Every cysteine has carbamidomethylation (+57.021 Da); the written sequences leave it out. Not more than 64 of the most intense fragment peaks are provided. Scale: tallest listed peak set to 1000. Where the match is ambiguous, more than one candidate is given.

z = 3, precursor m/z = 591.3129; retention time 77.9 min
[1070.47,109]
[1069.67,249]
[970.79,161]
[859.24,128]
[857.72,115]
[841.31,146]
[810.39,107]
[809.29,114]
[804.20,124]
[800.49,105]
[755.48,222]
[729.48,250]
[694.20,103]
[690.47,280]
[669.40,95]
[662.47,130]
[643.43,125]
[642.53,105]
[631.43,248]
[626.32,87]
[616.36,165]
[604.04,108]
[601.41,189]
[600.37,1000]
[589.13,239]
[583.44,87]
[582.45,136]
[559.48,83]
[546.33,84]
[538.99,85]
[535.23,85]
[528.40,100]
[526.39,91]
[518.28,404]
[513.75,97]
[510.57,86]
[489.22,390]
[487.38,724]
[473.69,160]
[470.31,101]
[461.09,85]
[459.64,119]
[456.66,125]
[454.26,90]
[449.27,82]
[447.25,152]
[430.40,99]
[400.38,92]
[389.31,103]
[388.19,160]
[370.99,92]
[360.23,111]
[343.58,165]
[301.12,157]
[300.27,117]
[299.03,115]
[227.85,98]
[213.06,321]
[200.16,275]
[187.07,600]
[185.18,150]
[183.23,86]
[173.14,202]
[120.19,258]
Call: TIPDFEPGDTVIVNVR (0.90)
Monoisotopic mass: 1770.9152 Da
Mass error: +0.9 ppm
Explained intensity: 34%
Backbone bonds with an ion: 4 of 15
Species: Methylorubrum extorquens
Observed mass: 1770.917 Da
Residues whose order the peaks leave open: T1-E6, P7-V11, N14-R16
What each peak is: immonium F = 120.19, a2+ = 187.07, y3+ = 388.19, y4-NH3+ = 470.31, y4+ = 487.38, b10-H2O++ = 528.40, y10++ = 535.23, y5-H2O+ = 582.45, y5+ = 600.37, y5+ M+1 = 601.41, b12++ = 643.43, y7+ or b7+ = 800.49, y10+ = 1069.67

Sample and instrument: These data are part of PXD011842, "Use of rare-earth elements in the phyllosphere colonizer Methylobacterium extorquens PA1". Sample species: Methylorubrum extorquens PA1. Recorded for this sample: strain: PA1; material: bacterial cells. The digesting enzyme was trypsin. Peptides were fragmented with HCD and the spectra were recorded on Orbitrap Fusion. MS2 resolution: low (0.5 m/z tolerance).